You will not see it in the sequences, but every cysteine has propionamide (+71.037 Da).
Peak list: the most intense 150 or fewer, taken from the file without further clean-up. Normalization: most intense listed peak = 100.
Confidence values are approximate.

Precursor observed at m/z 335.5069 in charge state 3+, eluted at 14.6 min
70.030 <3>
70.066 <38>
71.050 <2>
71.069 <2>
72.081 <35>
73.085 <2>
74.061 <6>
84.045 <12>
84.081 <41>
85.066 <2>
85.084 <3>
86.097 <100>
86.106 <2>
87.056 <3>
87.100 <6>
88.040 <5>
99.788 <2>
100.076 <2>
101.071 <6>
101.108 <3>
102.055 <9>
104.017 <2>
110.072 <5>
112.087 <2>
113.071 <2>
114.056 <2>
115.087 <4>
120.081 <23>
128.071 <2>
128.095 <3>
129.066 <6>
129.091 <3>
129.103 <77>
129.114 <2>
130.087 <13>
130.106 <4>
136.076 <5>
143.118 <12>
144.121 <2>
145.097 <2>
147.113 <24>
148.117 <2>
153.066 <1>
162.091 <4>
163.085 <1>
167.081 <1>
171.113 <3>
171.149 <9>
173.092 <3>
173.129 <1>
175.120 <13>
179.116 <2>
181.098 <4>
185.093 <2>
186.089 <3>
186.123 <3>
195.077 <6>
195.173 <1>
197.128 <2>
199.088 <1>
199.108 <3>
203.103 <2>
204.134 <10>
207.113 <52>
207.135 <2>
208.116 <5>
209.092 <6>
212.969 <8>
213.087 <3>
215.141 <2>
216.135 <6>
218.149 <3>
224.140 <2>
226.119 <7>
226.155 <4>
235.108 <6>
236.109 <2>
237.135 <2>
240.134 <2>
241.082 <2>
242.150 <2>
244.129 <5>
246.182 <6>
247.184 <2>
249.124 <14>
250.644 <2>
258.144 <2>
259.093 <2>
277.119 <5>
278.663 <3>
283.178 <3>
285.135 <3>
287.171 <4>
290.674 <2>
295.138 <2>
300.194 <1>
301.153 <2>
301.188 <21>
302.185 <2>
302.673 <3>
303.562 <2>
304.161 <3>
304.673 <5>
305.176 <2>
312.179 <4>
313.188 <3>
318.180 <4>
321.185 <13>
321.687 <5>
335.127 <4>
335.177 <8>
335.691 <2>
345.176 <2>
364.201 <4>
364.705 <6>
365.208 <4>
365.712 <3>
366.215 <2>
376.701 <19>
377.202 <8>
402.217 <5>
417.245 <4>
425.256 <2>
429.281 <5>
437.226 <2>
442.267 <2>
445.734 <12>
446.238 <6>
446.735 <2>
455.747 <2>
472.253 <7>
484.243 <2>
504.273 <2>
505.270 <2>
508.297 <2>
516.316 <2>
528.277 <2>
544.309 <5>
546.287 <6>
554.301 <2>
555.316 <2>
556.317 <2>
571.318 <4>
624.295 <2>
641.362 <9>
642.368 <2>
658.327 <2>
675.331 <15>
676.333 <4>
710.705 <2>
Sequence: SFEPDKPGK, confident, 99%
Elemental formula: C45H69N11O15
Monoisotopic mass: 1003.4975 Da
Mass error: +1.4 ppm
Explained intensity: 44%
Protein match: Paraoxonase (PON1, Q2KIW1)
Location: 76-84
Matched peaks: imm. P (70.066), imm. P M+1 (71.069), y1²⁺ (74.061), imm. E-H2O (84.045), imm. K-NH3 (84.081), imm. K-NH3 M+1 (85.084), imm. D (88.040), imm. K (101.108), imm. E (102.055), imm. F (120.081), y1-H2O (129.103), y1-NH3 (130.087), y1-H2O M+1 (130.106), y1 (147.113), y1 M+1 (148.117), y2-H2O (186.123), y2 (204.134), a2 (207.113), a2 M+1 (208.116), b2 (235.108), b2 M+1 (236.109), y3-H2O (283.178), y3 (301.188), y6-H2O²⁺ (312.179), y6²⁺ (321.185), y6²⁺ M+1 (321.687), y7-H2O²⁺ (376.701), y7-H2O²⁺ M+1 (377.202), y4 (429.281), y5 (544.309), y6 (641.362), y6 M+1 (642.368)

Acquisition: Biological source: Bos taurus. Sample conditions: strain: German Holstein; material: kidney cortex and medulla; medium: total mixed ration, 15% crude protein. Enzyme: trypsin. The spectra were recorded on Q Exactive HF.